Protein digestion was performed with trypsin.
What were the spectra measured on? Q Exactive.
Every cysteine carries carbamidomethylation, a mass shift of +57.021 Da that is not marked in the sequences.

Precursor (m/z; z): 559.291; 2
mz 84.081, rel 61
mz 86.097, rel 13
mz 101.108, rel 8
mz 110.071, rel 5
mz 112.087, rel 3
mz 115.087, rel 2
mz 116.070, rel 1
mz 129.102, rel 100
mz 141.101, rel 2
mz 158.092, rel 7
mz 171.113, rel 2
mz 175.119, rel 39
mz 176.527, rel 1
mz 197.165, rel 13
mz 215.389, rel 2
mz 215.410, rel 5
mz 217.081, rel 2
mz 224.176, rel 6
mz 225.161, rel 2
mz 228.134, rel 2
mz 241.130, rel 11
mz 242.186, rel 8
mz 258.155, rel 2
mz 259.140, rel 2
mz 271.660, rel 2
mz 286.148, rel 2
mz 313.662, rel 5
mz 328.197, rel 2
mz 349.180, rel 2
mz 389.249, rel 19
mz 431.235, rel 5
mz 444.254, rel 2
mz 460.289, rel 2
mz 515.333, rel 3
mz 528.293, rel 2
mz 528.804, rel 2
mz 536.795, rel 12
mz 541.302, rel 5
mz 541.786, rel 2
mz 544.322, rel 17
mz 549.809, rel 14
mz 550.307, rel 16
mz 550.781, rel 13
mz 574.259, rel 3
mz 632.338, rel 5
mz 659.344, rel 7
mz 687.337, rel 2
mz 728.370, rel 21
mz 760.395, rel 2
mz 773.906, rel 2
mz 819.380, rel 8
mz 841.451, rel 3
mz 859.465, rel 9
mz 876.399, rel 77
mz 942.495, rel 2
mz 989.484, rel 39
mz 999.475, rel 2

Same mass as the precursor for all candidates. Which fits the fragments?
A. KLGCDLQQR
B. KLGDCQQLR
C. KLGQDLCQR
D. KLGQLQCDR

Answer: A (KLGCDLQQR). Compare the matched b and y ions: 10 for A, 7 for B, 6 for C and 5 for D.

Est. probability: 0.99
Marked peaks:
m/z 876.40: y7
m/z 84.08: immonium K-NH3
m/z 175.12: y1
m/z 989.48: y8
m/z 544.32: y4
m/z 550.78: precursor-NH3(2+)
m/z 86.10: immonium L/I
m/z 101.11: a1
m/z 242.19: b2
m/z 819.38: y6
m/z 659.34: y5
m/z 158.09: y1-NH3
m/z 224.18: b2-H2O
m/z 431.24: y3
m/z 112.09: immonium R-NH3
m/z 574.26: b5
m/z 286.15: y2-NH3
m/z 687.34: b6
m/z 225.16: b2-NH3
m/z 171.11: internal-LG
Further peaks fit a co-eluting peptide: TRVQGADLTR, 2+, precursor 558.81. Ions: b2 258.16, y3 389.25, y6 632.34, b7 728.37, y7 760.40, b8 841.45, y8 859.47, b9 942.50